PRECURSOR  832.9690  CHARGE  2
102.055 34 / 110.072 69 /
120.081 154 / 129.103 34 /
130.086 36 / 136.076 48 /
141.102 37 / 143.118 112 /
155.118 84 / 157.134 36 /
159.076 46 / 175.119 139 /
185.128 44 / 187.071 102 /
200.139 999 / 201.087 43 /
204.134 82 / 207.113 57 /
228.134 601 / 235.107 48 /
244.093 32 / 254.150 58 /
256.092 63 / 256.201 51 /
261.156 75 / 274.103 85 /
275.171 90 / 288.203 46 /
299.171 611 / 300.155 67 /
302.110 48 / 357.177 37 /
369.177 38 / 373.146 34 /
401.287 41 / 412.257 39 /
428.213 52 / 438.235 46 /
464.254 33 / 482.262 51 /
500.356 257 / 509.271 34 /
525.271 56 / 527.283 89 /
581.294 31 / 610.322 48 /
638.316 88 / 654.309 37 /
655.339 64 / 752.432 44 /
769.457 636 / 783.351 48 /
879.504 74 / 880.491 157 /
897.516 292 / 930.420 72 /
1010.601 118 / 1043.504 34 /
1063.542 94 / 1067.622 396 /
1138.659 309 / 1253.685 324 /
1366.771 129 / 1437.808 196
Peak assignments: 157.134 -> IA-CO internal, 159.076 -> DA-CO internal, 175.119 -> y1, 185.128 -> IA internal, 187.071 -> DA internal, 200.139 -> a2, 228.134 -> b2, 244.093 -> DAG internal, 288.203 -> y2, 299.171 -> b3, 300.155 -> ALD internal, 357.177 -> LDAG internal, 369.177 -> PGDV internal, 401.287 -> y3, 412.257 -> b4, 482.262 -> PGDVI internal, 500.356 -> y4, 509.271 -> b5-H2O, 527.283 -> b5, 655.339 -> b7, 752.432 -> y7-NH3, 769.457 -> y7, 879.504 -> y8-H2O, 880.491 -> y8-NH3, 897.516 -> y8, 1010.601 -> y9, 1067.622 -> y10, 1138.659 -> y11, 1253.685 -> y12, 1366.771 -> y13, 1437.808 -> y14
Possible sequences:
#1 (+57.02)-GIALDAGIQPGDVILR: 0.65
Observed mass: 1663.923 Da

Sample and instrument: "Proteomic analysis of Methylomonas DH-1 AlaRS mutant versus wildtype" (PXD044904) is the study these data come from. Sample origin: Methylomonas sp. Proteolytic enzyme: trypsin. Fragmentation: HCD; instrument: Q Exactive Plus.